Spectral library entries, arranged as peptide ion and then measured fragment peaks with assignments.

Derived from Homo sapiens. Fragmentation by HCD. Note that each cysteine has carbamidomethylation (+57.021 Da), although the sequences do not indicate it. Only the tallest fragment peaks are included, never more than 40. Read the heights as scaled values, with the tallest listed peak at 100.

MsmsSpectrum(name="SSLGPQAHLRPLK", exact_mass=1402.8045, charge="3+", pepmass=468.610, mz=np.array([101.0713, 102.0555, 110.0716, 119.0495, 120.0810, 129.0660, 129.1024, 130.0867, 136.0758, 147.0766, 147.1129, 173.1296, 175.0714, 175.1191, 183.1495, 199.1808, 211.1437, 235.1441, 263.1391, 292.1821, 307.1159, 340.7076, 357.2484, 389.2348, 389.7358, 530.3246, 530.8256, 558.8362, 559.3378, 570.2979, 583.3577, 615.8788, 654.2849, 672.2956, 708.3670, 724.3596, 763.4910, 764.4996, 771.3651, 834.5248]), i=np.array([14, 12, 30, 8, 10, 14, 18, 11, 100, 27, 10, 9, 17, 13, 16, 14, 9, 80, 9, 13, 8, 17, 10, 23, 26, 18, 22, 29, 49, 14, 14, 25, 9, 55, 13, 9, 8, 9, 18, 8]), assignment=["imm. Q", "", "imm. H", "", "", "", "y1-H2O", "y1-NH3", "", "a2", "y1", "", "b2", "", "", "", "", "", "", "", "", "", "y3", "", "", "y9(2+)", "y9(2+)+i", "y10(2+)", "", "b6", "", "", "", "", "", "", "y6", "", "", "y7"])
Certainty: confident

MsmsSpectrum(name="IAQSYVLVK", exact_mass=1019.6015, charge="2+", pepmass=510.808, mz=np.array([120.0809, 129.1022, 130.0863, 136.0755, 147.1127, 157.1334, 183.0763, 185.1283, 185.1639, 200.1027, 213.1595, 246.1809, 251.1024, 313.1867, 350.1707, 359.2646, 379.1610, 409.7416, 433.2080, 445.2450, 458.3326, 461.2023, 463.2550, 478.2289, 496.9948, 507.9737, 562.3234, 573.3023, 574.2891, 591.3138, 621.3961, 662.3531, 672.3708, 673.3654, 708.4280, 818.4760, 819.4614, 836.4855, 890.5009, 907.5232]), i=np.array([7, 15, 14, 15, 30, 82, 7, 57, 12, 13, 8, 25, 10, 9, 29, 44, 7, 46, 11, 10, 21, 22, 22, 9, 7, 10, 7, 12, 17, 9, 22, 7, 7, 7, 89, 14, 47, 86, 10, 100]), assignment=["", "y1-H2O", "y1-NH3", "imm. Y", "y1", "a2", "", "b2", "internal-VL-CO", "internal-AQ", "internal-VL", "y2", "internal-SY", "b3", "internal-SYV", "y3", "internal-QSY", "y7-H2O(2+)", "", "", "y4", "", "internal-SYVL", "internal-QSYV", "", "", "", "", "", "", "y5", "b6", "", "", "y6", "y7-H2O", "y7-NH3", "y7", "y8-NH3", "y8"])
Certainty: confident

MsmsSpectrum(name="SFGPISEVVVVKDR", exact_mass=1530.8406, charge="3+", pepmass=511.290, mz=np.array([120.0810, 127.0867, 129.1024, 136.0759, 144.0810, 147.1129, 155.0816, 157.1336, 162.0915, 171.1493, 173.1290, 175.1191, 183.1492, 200.1404, 201.1234, 207.1128, 211.1449, 217.0814, 235.1076, 240.1716, 268.1670, 294.2429, 307.1435, 316.1505, 326.2801, 418.2410, 451.2727, 474.3524, 475.3689, 492.3653, 493.3763, 515.7982, 517.3099, 616.3779, 712.3477, 715.4440, 814.5145, 943.5540, 1030.5902, 1143.6843]), i=np.array([58, 29, 42, 15, 6, 8, 31, 8, 12, 15, 5, 26, 23, 6, 24, 100, 5, 10, 10, 6, 6, 13, 8, 8, 6, 10, 11, 13, 16, 36, 55, 7, 18, 29, 6, 27, 19, 10, 34, 7]), assignment=["imm. F", "internal-GP-CO", "", "", "", "", "internal-GP", "", "", "", "internal-IS-CO", "y1", "internal-PI-CO", "", "internal-IS", "a2", "internal-PI", "internal-SE", "b2", "", "internal-GPI", "", "", "internal-SEV", "", "y3", "", "", "", "", "", "y9(2+)", "y4", "y5", "", "y6", "y7", "y8", "y9", ""])
Certainty: confident

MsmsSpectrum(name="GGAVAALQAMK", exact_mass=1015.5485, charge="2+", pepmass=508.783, mz=np.array([129.1028, 130.0867, 141.0662, 143.1184, 147.1133, 158.0929, 169.0981, 171.1132, 175.1194, 186.0879, 187.1082, 215.1033, 229.1307, 240.1349, 242.1506, 257.1250, 257.1615, 278.1538, 285.1570, 311.1722, 313.1878, 328.1989, 329.1463, 349.1908, 356.1934, 361.2453, 384.2251, 432.2835, 455.2622, 460.2241, 477.2503, 545.3688, 590.3349, 616.4048, 661.3728, 687.4420, 732.4092, 784.4590, 801.4839, 831.4775]), i=np.array([8, 5, 19, 15, 13, 7, 5, 9, 6, 52, 59, 11, 6, 5, 8, 17, 23, 8, 9, 6, 9, 9, 7, 17, 5, 7, 12, 8, 9, 7, 10, 10, 20, 19, 47, 12, 100, 6, 26, 14]), assignment=["y1-H2O", "y1-NH3", "", "internal-AV-CO", "y1", "a3", "", "internal-AV", "", "b3", "", "", "", "", "internal-LQ", "", "a4", "y2", "b4", "", "internal-ALQ", "a5", "", "y3", "b5", "", "internal-AALQ", "", "", "y4-NH3", "y4", "", "y5", "", "y6", "", "y7", "", "", "y8"])
Certainty: confident